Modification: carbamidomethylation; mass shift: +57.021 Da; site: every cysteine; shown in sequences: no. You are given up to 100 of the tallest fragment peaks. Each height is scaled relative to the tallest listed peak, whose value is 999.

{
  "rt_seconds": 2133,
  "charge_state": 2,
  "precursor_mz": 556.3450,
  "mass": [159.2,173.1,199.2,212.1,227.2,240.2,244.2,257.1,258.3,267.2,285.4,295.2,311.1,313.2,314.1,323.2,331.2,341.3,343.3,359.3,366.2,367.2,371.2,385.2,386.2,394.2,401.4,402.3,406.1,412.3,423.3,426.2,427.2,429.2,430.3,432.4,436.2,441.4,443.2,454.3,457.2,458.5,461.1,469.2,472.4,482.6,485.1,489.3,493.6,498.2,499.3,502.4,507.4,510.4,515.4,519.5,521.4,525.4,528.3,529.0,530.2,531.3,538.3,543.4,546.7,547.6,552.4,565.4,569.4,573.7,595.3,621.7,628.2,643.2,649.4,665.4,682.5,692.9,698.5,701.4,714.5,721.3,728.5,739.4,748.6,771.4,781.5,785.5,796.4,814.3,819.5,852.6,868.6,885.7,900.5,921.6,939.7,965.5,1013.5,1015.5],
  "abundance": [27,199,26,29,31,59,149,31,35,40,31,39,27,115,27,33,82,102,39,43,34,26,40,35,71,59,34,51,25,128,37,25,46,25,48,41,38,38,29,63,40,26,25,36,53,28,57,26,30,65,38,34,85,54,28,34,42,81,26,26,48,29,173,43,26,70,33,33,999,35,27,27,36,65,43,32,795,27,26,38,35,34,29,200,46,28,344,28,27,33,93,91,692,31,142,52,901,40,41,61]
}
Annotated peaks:
359.3	y3 +LAR
472.4	y4 +I
569.4	y5 +P
682.5	y6 +L
781.5	y7 +V
868.6	y8 +S
939.7	y9 +A
173.1	b2 +TA
244.2	b3 +A
331.2	b4 +S
430.3	b5 +V
543.4	b6 +L
341.3	y3-18
454.3	y4-18
552.4	y5-17
921.6	y9-18
313.2	b4-18
412.3	b5-18
525.4	b6-18
Best hit: TAASVLPILAR
Estimated probability: 0.99
Theoretical neutral mass: 1110.6761 Da
Bond coverage: 7 of 10
Observed mass: 1110.675 Da
Order not fixed by the main ion series: T1-A2, L9-R11

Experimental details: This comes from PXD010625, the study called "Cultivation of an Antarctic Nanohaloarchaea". Experimental condition: run type: fraction series; organism: Candidatus Nanohaloarchaeum antarcticus with Halorubrum lacusprofundi (enrichment co-culture); material: cells (whole cell protein extract); extract: SDS-PAGE gel slice, in-gel trypsin digest; fraction: gel slice 95-175 kDa. Enzymatic digestion was performed using trypsin. Instrument used: Orbitrap Fusion Lumos. Fragment masses are of low resolution, good to about 0.5 m/z.